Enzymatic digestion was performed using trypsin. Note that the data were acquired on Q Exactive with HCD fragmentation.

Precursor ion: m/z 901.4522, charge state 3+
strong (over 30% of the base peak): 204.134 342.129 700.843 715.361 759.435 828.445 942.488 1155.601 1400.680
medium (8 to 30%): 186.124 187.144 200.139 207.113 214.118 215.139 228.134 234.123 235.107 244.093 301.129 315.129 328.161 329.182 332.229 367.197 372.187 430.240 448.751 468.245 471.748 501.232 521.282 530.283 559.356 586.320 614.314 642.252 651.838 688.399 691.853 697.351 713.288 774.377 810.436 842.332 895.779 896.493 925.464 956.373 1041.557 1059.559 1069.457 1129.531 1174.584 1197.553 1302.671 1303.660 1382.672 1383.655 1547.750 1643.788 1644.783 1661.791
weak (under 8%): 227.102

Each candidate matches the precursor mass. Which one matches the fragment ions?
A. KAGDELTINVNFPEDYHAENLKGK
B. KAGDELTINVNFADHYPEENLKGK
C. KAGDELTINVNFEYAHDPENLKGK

(A)
The b and y ion matches total 30 for A, 23 for B and 23 for C.

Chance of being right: 99%
Matched peaks:
| m/z | ion |
|---|---|
| 186.124 | y_2-H2O |
| 187.144 | internal LT-CO |
| 200.139 | b_2 |
| 204.134 | y_2 |
| 214.118 | internal NV |
| 215.139 | internal LT |
| 227.102 | internal PE |
| 228.134 | internal IN |
| 244.093 | internal EN |
| 301.129 | internal YH |
| 315.129 | internal AEN |
| 328.161 | internal NVN |
| 329.182 | internal TIN |
| 332.229 | y_3 |
| 342.129 | internal PED |
| 372.187 | b_4 |
| 448.751 | y_8++ |
| 471.748 | b_9++ |
| 501.232 | b_5 |
| 521.282 | b_10++ |
| 530.283 | y_9++ |
| 559.356 | y_5 |
| 586.320 | a_6 |
| 614.314 | b_6 |
| 642.252 | internal PEDYH |
| 651.838 | b_12++ |
| 688.399 | y_6 |
| 691.853 | b_13-NH3++ |
| 697.351 | b_7-H2O |
| 700.843 | y_12++ |
| 713.288 | internal PEDYHA |
| 715.361 | b_7 |
| 759.435 | y_7 |
| 774.377 | y_13++ |
| 810.436 | b_8-H2O |
| 828.445 | b_8 |
| 895.779 | precursor-NH3+++ |
| 896.493 | y_8 |
| 925.464 | b_9-NH3 |
| 942.488 | b_9 |
| 1041.557 | b_10 |
| 1059.559 | y_9 |
| 1129.531 | b_20++ |
| 1155.601 | b_11 |
| 1174.584 | y_10 |
| 1302.671 | b_12 |
| 1383.655 | y_12-NH3 |
| 1400.680 | y_12 |
| 1547.750 | y_13 |
| 1643.788 | b_15 |
| 1644.783 | b_15 isotope |
| 1661.791 | y_14 |